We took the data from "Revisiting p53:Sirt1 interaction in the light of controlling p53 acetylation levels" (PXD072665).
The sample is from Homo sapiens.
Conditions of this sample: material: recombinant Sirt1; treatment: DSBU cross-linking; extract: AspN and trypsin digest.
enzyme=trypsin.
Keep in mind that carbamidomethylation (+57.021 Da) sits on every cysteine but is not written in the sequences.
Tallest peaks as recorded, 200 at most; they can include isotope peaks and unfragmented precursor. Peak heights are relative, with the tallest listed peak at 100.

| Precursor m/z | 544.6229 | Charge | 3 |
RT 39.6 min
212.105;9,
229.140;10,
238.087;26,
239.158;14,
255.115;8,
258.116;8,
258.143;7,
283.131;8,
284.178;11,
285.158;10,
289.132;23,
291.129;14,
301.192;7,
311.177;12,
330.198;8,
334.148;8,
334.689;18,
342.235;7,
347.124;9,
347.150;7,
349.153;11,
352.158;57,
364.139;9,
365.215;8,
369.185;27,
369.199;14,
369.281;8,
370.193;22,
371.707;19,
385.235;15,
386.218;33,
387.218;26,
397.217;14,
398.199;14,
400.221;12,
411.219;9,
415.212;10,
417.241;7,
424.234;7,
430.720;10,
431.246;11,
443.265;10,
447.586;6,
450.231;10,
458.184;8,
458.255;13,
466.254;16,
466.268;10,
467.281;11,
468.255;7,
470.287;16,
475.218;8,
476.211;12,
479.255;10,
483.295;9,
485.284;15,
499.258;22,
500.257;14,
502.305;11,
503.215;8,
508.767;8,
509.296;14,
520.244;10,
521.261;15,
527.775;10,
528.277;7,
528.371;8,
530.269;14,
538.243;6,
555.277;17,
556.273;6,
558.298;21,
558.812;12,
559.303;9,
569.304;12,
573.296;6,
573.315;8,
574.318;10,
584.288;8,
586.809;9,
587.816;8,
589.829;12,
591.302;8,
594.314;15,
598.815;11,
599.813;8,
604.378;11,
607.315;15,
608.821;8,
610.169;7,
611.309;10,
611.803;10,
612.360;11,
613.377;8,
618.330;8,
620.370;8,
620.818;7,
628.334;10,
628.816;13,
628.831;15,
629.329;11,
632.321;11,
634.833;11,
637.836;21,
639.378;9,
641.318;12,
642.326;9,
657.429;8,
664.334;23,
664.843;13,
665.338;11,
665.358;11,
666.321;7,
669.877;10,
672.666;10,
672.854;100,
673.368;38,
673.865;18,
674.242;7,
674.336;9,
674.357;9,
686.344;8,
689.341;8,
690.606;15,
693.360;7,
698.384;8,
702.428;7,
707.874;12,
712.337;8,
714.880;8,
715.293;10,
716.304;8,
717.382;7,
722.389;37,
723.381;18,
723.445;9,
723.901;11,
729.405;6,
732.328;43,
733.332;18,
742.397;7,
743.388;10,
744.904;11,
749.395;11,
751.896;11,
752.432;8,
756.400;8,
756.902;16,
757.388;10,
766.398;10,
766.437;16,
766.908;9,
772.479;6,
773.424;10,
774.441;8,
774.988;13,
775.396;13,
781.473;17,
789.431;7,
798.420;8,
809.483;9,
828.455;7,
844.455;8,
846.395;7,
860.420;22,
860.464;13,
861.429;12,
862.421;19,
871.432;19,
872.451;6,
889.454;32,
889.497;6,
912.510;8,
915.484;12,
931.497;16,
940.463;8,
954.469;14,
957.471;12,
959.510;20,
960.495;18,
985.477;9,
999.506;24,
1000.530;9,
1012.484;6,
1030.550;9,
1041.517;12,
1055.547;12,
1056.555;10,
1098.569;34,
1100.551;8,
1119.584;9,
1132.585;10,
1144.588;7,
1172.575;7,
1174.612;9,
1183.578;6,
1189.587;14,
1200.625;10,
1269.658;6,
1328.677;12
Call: TSVAGTVRKCWPNR - fairly high, 90%
Molecular formula: C69H114N24O20S; Calculated mass: 1630.8362 Da; Precursor error: +6.5 ppm; Cleavages seen: 8 of 13; Source protein: NAD-dependent protein deacetylase sirtuin-1 (SIRT1, Q96EB6); Location: 614-627; Organism: Homo sapiens; Observed mass: 1630.847 Da; Stretches of unproven order: T1-S2, A4-G5, C10-W11, P12-R14
Assigned peaks: y3 386.218, y5 732.328, y6 860.420, y6 2+ 430.720, y7 2+ 508.767, y8 2+ 558.298, y9 2+ 608.821, y11 2+ 672.854, y12 2+ 722.389, y3-NH3 369.185, y4-NH3 555.277, y5-NH3 715.293, y7-NH3 999.506, y8-NH3 1098.569, y10-H2O 2+ 628.334, y10-NH3 2+ 628.816, y11-NH3 2+ 664.334, y13-H2O 2+ 756.902, y13-NH3 2+ 757.388, b5-H2O 398.199, b6-H2O 499.258, internal SVA 258.143, b6-H2O iso1 500.257, y5 iso1 733.332, y6 iso1 861.429